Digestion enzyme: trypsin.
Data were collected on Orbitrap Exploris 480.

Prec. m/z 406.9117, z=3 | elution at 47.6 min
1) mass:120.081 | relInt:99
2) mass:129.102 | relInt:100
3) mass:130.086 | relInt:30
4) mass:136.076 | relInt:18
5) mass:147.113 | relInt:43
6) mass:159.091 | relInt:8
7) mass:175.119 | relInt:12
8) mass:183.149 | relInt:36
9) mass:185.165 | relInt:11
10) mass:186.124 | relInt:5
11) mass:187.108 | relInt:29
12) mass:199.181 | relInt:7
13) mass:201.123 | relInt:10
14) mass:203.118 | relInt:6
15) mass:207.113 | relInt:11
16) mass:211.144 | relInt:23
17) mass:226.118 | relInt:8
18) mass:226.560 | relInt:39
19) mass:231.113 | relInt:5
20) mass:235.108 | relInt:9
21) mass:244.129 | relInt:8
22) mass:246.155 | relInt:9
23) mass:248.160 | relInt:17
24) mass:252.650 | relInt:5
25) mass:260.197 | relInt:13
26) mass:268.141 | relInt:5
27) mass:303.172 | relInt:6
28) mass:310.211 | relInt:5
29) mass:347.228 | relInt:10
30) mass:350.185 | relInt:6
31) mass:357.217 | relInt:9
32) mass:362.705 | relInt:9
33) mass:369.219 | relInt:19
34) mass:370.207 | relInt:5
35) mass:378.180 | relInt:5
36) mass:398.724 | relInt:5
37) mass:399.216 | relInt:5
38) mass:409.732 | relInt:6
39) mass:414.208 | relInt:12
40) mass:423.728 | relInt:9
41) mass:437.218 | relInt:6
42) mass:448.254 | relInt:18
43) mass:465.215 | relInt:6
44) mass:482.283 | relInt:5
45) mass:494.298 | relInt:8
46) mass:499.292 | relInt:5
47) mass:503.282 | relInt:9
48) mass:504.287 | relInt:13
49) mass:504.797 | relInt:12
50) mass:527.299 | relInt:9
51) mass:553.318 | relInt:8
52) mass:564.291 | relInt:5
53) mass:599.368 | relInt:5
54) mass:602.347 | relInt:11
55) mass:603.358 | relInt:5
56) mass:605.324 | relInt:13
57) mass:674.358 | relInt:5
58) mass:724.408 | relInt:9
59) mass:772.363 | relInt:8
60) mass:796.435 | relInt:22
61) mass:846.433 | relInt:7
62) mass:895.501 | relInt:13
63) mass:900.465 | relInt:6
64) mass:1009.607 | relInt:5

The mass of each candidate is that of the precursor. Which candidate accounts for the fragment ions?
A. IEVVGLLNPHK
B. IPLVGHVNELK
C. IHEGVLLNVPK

Best fit: B

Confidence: almost certain, 99%
Assignments: {"129.102": "y1-H2O", "130.086": "y1-NH3", "147.113": "y1", "183.149": "a2", "211.144": "b2", "260.197": "y2", "310.211": "internal PLV", "369.219": "y10 3+", "370.207": "y6 2+", "398.724": "y7 2+", "448.254": "y8 2+", "503.282": "y4", "504.797": "y9 2+", "553.318": "y10 2+", "599.368": "b6-H2O", "602.347": "y5", "603.358": "internal PLVGHV", "796.435": "y7", "895.501": "y8"}